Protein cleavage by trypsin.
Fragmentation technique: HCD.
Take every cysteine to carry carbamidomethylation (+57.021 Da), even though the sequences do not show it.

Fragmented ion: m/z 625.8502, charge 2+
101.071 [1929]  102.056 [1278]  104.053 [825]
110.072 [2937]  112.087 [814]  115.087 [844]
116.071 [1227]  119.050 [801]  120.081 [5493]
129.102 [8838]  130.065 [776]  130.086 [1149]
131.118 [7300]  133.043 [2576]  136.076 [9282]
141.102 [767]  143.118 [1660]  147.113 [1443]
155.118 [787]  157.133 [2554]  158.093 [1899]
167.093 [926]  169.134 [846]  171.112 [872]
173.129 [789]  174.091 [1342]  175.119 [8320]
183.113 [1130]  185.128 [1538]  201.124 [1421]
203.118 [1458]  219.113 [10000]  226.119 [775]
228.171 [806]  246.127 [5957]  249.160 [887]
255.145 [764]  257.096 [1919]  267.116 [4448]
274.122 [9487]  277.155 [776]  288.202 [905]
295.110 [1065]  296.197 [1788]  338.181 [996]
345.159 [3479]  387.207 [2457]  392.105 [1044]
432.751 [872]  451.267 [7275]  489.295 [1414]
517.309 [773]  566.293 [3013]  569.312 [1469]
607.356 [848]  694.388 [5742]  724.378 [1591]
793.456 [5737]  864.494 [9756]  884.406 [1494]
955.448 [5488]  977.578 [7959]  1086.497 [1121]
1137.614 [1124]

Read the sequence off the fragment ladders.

The precursor m/z of 625.8502 at charge 2+ translates to a neutral mass of 1249.686 Da.

y series, C-terminal residue first, counted from water plus a proton (19.018):
y1 175.119: +156.101 = R
y2 288.202: +113.083 = L/I
y3 451.267: +163.065 = Y
y4 566.293: +115.026 = D
y5 694.388: +128.095 = K
y6 793.456: +99.068 = V
y7 864.494: +71.038 = A
y8 977.578: +113.084 = L/I
y9 1137.614: +160.036 = C(+57.02)
Taking the last y ion from MH+ leaves 113.08 = L/I

The b series is read from the N-terminus and starts from a proton (1.007):
b2 274.122: +273.115 = a gap that could be C(+57.02) + L/I, or S + W
b3 387.207: +113.085 = L/I

Match = LCLAVKDYIR, mass (calc.) = 1249.685 Da. Telling L from I takes more than these masses.

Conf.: confident, 99%
Peak labels:
175.119  y1
288.202  y2
451.267  y3
566.293  y4
694.388  y5
793.456  y6
864.494  y7
432.751  y7++
977.578  y8
489.295  y8++
1137.614  y9
569.312  y9++
274.122  b2
387.207  b3
158.093  y1-NH3
246.127  a2
143.118  int AV-CO
157.133  int LA-CO
171.112  int AV
185.128  int LA
228.171  int VK
249.160  int YI-CO
277.155  int YI
345.159  int CLA
112.087  Imm-R-NH3
133.043  Imm-C(cam)
136.076  Imm-Y